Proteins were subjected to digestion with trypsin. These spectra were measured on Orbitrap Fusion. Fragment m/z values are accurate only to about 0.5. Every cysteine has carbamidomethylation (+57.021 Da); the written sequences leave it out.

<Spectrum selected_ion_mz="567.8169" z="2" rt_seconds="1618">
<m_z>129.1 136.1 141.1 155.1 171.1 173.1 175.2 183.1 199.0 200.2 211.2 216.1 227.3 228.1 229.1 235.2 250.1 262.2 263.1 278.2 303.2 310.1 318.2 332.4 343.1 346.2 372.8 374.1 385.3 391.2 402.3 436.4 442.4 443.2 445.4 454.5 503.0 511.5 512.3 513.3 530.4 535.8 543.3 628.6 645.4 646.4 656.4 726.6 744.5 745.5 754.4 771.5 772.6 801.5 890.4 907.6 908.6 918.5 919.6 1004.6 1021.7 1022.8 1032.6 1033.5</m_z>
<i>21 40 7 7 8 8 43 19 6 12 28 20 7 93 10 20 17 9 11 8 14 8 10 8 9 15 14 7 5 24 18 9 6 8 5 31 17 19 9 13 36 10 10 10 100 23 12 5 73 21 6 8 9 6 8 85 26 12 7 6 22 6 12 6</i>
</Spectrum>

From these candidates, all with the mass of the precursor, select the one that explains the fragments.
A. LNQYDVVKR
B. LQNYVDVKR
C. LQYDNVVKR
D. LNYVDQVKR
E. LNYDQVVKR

LNYVDQVKR, listed as D. b and y ions with a match: 8 for A, 5 for B, 5 for C, 13 for D and 11 for E.

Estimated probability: 0.99
Fragment annotation:
645.4: y5
228.1: b2
907.6: y7
744.5: y6
175.2: y1
136.1: Imm-Y
530.4: y4
454.5: y7++
211.2: b2-NH3
908.6: y7 isotope
391.2: b3
646.4: y5 isotope
745.5: y6 isotope
511.5: y8++
402.3: y3
372.8: y6++
303.2: y2
200.2: a2
890.4: y7-NH3
374.1: b3-NH3
1004.6: y8-NH3
385.3: y3-NH3
726.6: y6-H2O
445.4: y7-H2O++